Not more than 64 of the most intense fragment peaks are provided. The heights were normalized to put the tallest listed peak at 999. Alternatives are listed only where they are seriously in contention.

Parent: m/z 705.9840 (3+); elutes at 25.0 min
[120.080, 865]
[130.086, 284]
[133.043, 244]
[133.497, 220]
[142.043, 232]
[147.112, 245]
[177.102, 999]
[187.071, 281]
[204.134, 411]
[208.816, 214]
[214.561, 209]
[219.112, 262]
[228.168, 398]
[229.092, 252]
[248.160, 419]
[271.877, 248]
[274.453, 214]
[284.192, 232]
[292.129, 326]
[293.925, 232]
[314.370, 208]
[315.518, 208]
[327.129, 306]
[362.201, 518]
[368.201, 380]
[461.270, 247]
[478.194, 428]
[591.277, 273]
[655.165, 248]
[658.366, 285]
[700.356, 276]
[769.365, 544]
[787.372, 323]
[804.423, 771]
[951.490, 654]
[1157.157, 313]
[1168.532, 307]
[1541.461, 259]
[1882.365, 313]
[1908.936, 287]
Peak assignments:
- y1, 147.112
- y2, 248.160
- y3, 362.201
- y4, 461.270
- y7, 804.423
- y8, 951.490
- y10, 1168.532
- b2, 292.129
- b4, 478.194
- b5, 591.277
- y1-NH3, 130.086
- y6-NH3, 700.356
- a1, 177.102
- int(GE), 187.071
- int(NN), 229.092
- imm. F, 120.080
- imm. C(cam), 133.043
Assignment: (cam)-FSGELNNEGC(cam)FSQQVNTK
Probability: 70%
Alternatives: other (30%)

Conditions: The sample material stems from Homo sapiens. Protease used: trypsin. Analysis was carried out on Q Exactive.